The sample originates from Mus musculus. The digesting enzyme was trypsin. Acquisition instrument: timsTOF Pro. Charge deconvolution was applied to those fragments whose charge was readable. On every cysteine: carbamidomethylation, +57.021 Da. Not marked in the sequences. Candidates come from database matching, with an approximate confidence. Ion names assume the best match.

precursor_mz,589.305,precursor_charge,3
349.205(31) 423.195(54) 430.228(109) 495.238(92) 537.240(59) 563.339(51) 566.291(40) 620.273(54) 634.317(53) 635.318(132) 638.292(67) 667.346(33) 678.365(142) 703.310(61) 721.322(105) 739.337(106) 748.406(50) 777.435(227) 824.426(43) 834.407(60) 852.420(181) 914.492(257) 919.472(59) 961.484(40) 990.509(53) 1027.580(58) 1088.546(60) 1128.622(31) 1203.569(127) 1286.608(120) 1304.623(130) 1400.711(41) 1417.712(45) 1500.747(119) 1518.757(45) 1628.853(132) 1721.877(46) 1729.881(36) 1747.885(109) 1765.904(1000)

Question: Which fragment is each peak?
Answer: 349.205 [y3+], 563.339 [y5+], 678.365 [y6+], 777.435 [y7+], 914.492 [y8+], 1027.580 [y9+], 1128.622 [y10+], 1628.853 [y15+], 423.195 [b4+], 537.240 [b5+], 638.292 [b6+], 739.337 [b7+], 852.420 [b8+], 495.238 [b9++], 1088.546 [b10+], 1203.569 [b11+], 1304.623 [b12+], 1417.712 [b13+], 1518.757 [b14+], 620.273 [b6-H2O+], 721.322 [b7-H2O+], 834.407 [b8-H2O+], 1286.608 [b12-H2O+], 1500.747 [b14-H2O+], 824.426 [a8+], 1765.904 [p+], 430.228 [internal NTTL]

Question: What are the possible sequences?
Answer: HGEVNTTLHVDTLTTK
How sure: 0.99